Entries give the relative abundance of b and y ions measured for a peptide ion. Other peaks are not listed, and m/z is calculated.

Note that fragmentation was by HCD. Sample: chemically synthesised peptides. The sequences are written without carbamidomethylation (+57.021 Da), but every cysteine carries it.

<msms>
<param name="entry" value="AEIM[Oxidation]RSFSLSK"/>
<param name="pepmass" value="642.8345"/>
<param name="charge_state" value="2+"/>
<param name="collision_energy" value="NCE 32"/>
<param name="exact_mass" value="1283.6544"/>
<mz_values>147.113 201.087 234.145 314.171 347.229 434.261 469.724 486.253 526.266 542.795 569.782 581.329 607.316 617.308 668.361 704.340 824.462 851.408 938.440 971.498 1051.524 1084.582 1138.556</mz_values>
<intensity_values>0.53 0.31 1.00 0.06 0.16 0.16 0.08 0.02 0.01 0.21 0.04 0.04 0.05 0.05 0.07 0.06 0.07 0.14 0.29 0.06 0.31 0.05 0.18</intensity_values>
<annotation>"y1" "b2" "y2" "b3" "y3" "y4" "b8++" "y8++" "b9++" "y9++" "b10++" "y5" "y10++" "b5" "y6" "b6" "y7" "b7" "b8" "y8" "b9" "y9" "b10"</annotation>
</msms>

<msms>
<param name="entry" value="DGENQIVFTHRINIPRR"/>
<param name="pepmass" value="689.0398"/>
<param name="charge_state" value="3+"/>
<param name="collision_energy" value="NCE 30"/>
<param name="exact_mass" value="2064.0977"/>
<mz_values>173.056 175.119 214.640 271.182 302.098 384.746 416.141 428.273 462.796 531.326 541.357 544.200 581.849 649.318 655.384 657.284 704.918 756.352 761.460 768.484 819.423 825.489 882.511 946.000 947.032</mz_values>
<intensity_values>0.15 0.60 0.02 0.01 0.23 0.02 0.19 0.08 0.07 0.10 0.01 0.21 0.20 0.02 0.60 0.05 1.00 0.02 0.56 0.02 0.01 0.19 0.19 0.06 0.04</intensity_values>
<annotation>"b2" "y1" "y3++" "y4++" "b3" "y6++" "b4" "y3" "y7++" "y8++" "y4" "b5" "y9++" "b11++" "y10++" "b6" "y11++" "b7" "y12++" "y6" "b14++" "y13++" "y14++" "b16++" "y15++"</annotation>
</msms>

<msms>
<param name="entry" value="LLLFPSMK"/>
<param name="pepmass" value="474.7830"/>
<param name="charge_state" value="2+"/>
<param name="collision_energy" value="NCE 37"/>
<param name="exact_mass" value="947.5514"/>
<mz_values>147.113 227.175 278.153 340.259 365.185 462.238 609.307 722.391 835.475</mz_values>
<intensity_values>0.07 0.30 0.23 0.01 0.16 1.00 0.25 0.19 0.05</intensity_values>
<annotation>"y1" "b2" "y2" "b3" "y3" "y4" "y5" "y6" "y7"</annotation>
</msms>

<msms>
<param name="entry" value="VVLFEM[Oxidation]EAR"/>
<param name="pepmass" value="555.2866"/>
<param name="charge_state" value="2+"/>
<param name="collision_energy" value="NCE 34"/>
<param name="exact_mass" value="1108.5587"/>
<mz_values>175.119 199.144 246.156 312.228 326.142 375.199 399.676 456.218 522.234 651.277 798.345 911.429 1010.498</mz_values>
<intensity_values>0.13 1.00 0.19 0.13 0.01 0.06 0.13 0.08 0.19 0.55 0.78 0.90 0.08</intensity_values>
<annotation>"y1" "b2" "y2" "b3" "y5++" "y3" "y6++" "y7++" "y4" "y5" "y6" "y7" "y8"</annotation>
</msms>

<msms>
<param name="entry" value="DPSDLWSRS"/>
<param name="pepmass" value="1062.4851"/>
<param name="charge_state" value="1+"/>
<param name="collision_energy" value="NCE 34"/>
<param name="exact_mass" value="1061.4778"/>
<mz_values>300.119 349.183 415.146 528.230 535.262 648.346 714.309 763.373 947.458 957.442</mz_values>
<intensity_values>0.03 0.01 0.05 0.06 0.02 0.27 0.03 0.02 1.00 0.02</intensity_values>
<annotation>"b3" "y3" "b4" "b5" "y4" "y5" "b6" "y6" "y8" "b8"</annotation>
</msms>

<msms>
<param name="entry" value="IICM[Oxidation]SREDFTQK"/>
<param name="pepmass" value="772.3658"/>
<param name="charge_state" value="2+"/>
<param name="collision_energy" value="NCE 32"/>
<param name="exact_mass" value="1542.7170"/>
<mz_values>147.113 227.175 275.171 376.219 387.206 511.226 523.287 635.284 638.314 659.282 715.824 767.357 777.375 906.417 923.458 1010.490 1021.444 1157.526 1168.513 1269.560 1317.556 1397.619</mz_values>
<intensity_values>1.00 0.88 0.65 0.71 0.41 0.12 0.94 0.12 0.18 0.82 0.53 0.12 0.12 0.29 0.18 0.35 1.00 0.18 0.53 0.65 0.53 0.18</intensity_values>
<annotation>"y1" "b2" "y2" "y3" "b3" "b8++" "y4" "b10++" "y5" "y10++" "y11++" "y6" "b6" "b7" "y7" "y8" "b8" "y9" "b9" "b10" "y10" "b11"</annotation>
</msms>

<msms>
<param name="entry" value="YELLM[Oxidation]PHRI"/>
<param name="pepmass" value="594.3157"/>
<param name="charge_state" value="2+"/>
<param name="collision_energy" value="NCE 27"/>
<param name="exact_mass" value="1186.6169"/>
<mz_values>288.203 293.113 335.179 391.721 406.197 425.262 448.263 512.784 519.281 522.315 528.768 666.317 669.350 782.434 895.518 900.428 1024.561</mz_values>
<intensity_values>0.12 0.65 0.07 0.08 0.34 0.03 0.30 0.07 0.09 1.00 0.10 0.09 0.44 0.36 0.40 0.04 0.07</intensity_values>
<annotation>"y2" "b2" "y5++" "y6++" "b3" "y3" "y7++" "y8++" "b4" "y4" "b8++" "b5" "y5" "y6" "y7" "b7" "y8"</annotation>
</msms>

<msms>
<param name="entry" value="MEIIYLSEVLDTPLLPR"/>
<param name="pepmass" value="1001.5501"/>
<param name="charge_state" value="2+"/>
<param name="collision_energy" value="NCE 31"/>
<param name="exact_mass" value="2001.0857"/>
<mz_values>175.119 261.090 272.172 374.174 385.256 487.258 498.340 595.393 650.322 696.440 763.406 811.467 850.438 924.551 979.480 1023.620 1078.549 1152.662 1239.694 1352.778 1515.842 1628.926</mz_values>
<intensity_values>0.14 1.00 0.58 0.84 0.10 0.22 0.01 0.52 0.17 0.88 0.05 0.37 0.03 0.42 0.03 0.32 0.03 0.22 0.66 0.34 0.29 0.06</intensity_values>
<annotation>"y1" "b2" "y2" "b3" "y3" "b4" "y4" "y5" "b5" "y6" "b6" "y7" "b7" "y8" "b8" "y9" "b9" "y10" "y11" "y12" "y13" "y14"</annotation>
</msms>

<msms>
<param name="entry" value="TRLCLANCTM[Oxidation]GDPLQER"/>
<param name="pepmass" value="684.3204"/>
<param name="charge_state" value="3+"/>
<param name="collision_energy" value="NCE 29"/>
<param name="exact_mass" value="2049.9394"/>
<mz_values>175.119 258.156 304.162 321.682 322.681 358.200 371.240 415.221 432.220 481.224 495.236 531.271 531.748 545.304 611.763 619.278 642.357 644.355 705.302 715.392 757.384 814.405 829.435 961.441 989.466 1062.488 1090.513 1222.519 1237.549 1409.597</mz_values>
<intensity_values>0.08 0.03 0.08 0.14 0.01 0.04 0.01 0.05 0.10 0.03 0.08 0.10 0.04 0.05 0.03 0.02 1.00 0.20 0.01 0.29 0.08 0.38 0.33 0.24 0.10 0.11 0.06 0.02 0.01 0.04</intensity_values>
<annotation>"y1" "b2" "y2" "y5++" "b5++" "b6++" "b3" "b7++" "y3" "y8++" "b8++" "b4" "y9++" "y4" "y10++" "b10++" "y5" "b5" "b12++" "b6" "y6" "y7" "b7" "y8" "b8" "y9" "b9" "y10" "b10" "b12"</annotation>
</msms>

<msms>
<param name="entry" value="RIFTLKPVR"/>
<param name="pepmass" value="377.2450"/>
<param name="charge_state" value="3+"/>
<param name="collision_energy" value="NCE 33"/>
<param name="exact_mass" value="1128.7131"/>
<mz_values>175.119 186.124 250.171 270.192 274.187 371.240 417.261 499.335 518.309 612.419 631.393</mz_values>
<intensity_values>0.07 0.05 0.21 0.16 0.08 0.52 0.27 1.00 0.59 0.04 0.05</intensity_values>
<annotation>"y1" "y3++" "y4++" "b2" "y2" "y3" "b3" "y4" "b4" "y5" "b5"</annotation>
</msms>

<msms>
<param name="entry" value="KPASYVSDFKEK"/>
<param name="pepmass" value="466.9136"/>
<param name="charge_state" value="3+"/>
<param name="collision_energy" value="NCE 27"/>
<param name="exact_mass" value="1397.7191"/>
<mz_values>147.113 226.155 276.155 276.163 297.192 323.682 333.676 367.198 377.193 384.224 404.250 426.727 498.245 508.258 547.287 551.319 551.774 562.293 587.293 626.814 635.819 646.356 666.346 733.388 753.378 848.415 852.446 995.483 1015.509 1102.542 1173.579</mz_values>
<intensity_values>0.14 0.18 0.03 0.37 0.04 0.01 0.06 0.04 0.28 0.08 0.10 0.07 0.05 0.05 1.00 0.27 0.21 0.05 0.36 0.12 0.69 0.21 0.23 0.02 0.77 0.08 0.08 0.02 0.03 0.08 0.03</intensity_values>
<annotation>"y1" "b2" "y2" "y4++" "b3" "b6++" "y5++" "b7++" "y6++" "b4" "y3" "y7++" "b9++" "y8++" "b5" "y4" "y9++" "b10++" "y10++" "b11++" "y11++" "b6" "y5" "b7" "y6" "b8" "y7" "b9" "y8" "y9" "y10"</annotation>
</msms>

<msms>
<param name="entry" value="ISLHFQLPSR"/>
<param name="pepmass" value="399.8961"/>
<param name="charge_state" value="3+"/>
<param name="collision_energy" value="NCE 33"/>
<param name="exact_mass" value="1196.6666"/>
<mz_values>175.119 180.106 201.123 262.151 359.204 442.741 451.266 472.288 499.283 542.799 598.335 600.346 726.393 747.415 884.474</mz_values>
<intensity_values>0.20 0.06 0.06 0.06 0.58 0.62 0.04 0.26 0.03 0.11 0.03 0.48 0.07 1.00 0.16</intensity_values>
<annotation>"y1" "y3++" "b2" "y2" "y3" "y7++" "b4" "y4" "y8++" "y9++" "b5" "y5" "b6" "y6" "y7"</annotation>
</msms>

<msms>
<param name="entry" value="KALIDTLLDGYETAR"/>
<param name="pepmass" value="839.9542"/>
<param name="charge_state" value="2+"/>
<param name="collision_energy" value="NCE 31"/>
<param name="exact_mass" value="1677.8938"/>
<mz_values>175.119 200.139 246.156 313.223 347.204 426.307 476.246 541.334 639.310 642.382 696.331 755.466 811.358 868.550 924.442 983.577 1037.526 1040.599 1138.574 1203.662 1253.601 1332.705 1366.685 1479.769 1550.806</mz_values>
<intensity_values>0.10 0.13 0.03 0.27 0.12 0.27 0.04 0.23 0.04 0.10 0.83 0.15 0.44 0.07 0.57 0.08 0.33 0.02 0.57 0.02 1.00 0.02 0.52 0.29 0.20</intensity_values>
<annotation>"y1" "b2" "y2" "b3" "y3" "b4" "y4" "b5" "y5" "b6" "y6" "b7" "y7" "b8" "y8" "b9" "y9" "b10" "y10" "b11" "y11" "b12" "y12" "y13" "y14"</annotation>
</msms>

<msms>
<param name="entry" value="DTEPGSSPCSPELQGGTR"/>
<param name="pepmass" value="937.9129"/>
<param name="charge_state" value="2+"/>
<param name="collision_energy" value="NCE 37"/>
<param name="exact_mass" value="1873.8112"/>
<mz_values>175.119 217.082 333.188 390.210 518.268 601.285 631.352 760.395 765.354 857.448 944.480 1104.510 1201.563 1288.595 1375.627 1432.649 1529.701</mz_values>
<intensity_values>0.05 0.04 0.03 0.18 0.09 0.12 0.15 0.03 0.13 0.55 0.31 0.18 1.00 0.21 0.09 0.11 0.15</intensity_values>
<annotation>"y1" "b2" "y3" "y4" "y5" "y11++" "y6" "y7" "y15++" "y8" "y9" "y10" "y11" "y12" "y13" "y14" "y15"</annotation>
</msms>